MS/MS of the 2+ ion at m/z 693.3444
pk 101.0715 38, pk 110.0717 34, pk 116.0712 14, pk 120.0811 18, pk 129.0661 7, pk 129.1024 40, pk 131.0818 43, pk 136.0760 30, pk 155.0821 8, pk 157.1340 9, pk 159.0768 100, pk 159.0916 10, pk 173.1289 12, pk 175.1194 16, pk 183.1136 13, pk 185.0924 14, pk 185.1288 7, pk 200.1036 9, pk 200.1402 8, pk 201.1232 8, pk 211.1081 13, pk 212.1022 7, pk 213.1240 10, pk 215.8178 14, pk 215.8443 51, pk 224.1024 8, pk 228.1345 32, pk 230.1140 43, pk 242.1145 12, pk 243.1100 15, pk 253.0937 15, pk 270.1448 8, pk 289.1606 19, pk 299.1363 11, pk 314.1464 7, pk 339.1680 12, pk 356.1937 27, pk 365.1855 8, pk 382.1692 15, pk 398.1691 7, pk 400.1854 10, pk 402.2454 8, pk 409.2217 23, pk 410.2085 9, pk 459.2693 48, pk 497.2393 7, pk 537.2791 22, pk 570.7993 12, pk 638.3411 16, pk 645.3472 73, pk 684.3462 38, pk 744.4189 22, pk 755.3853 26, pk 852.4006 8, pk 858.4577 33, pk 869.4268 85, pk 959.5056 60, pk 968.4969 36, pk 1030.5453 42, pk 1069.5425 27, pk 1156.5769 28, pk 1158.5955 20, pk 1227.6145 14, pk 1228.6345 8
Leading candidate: SAASTVNAFQRYA (firm)
Modified residues: none
Matched intensity: 42%
Bond coverage: 9 of 12
Protein's organism: Hermetia illucens
Measured neutral mass: 1384.674 Da
Explained peaks: 101.0715 (immonium Q); 120.0811 (immonium F); 131.0818 (a2); 136.0760 (immonium Y); 159.0768 (b2); 212.1022 (b3-H2O); 230.1140 (b3); 299.1363 (b4-H2O); 400.1854 (b5-H2O); 409.2217 (y3); 537.2791 (y4); 684.3462 (y5); 755.3853 (y6); 852.4006 (y7-NH3); 869.4268 (y7); 968.4969 (y8); 1069.5425 (y9); 1156.5769 (y10); 1227.6145 (y11)

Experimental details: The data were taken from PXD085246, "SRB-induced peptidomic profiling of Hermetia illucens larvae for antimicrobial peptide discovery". Species sampled: Hermetia illucens. Sample conditions: material: whole larvae; time: fifth-instar larvae, 24 h after challenge; treatment: untreated control; extract: 8 M urea lysate, ultrafiltration filtrate (peptides). Proteolytic digestion was not part of the sample preparation. The peptide ions were fragmented by HCD; the mass spectrometer was Q Exactive HF-X.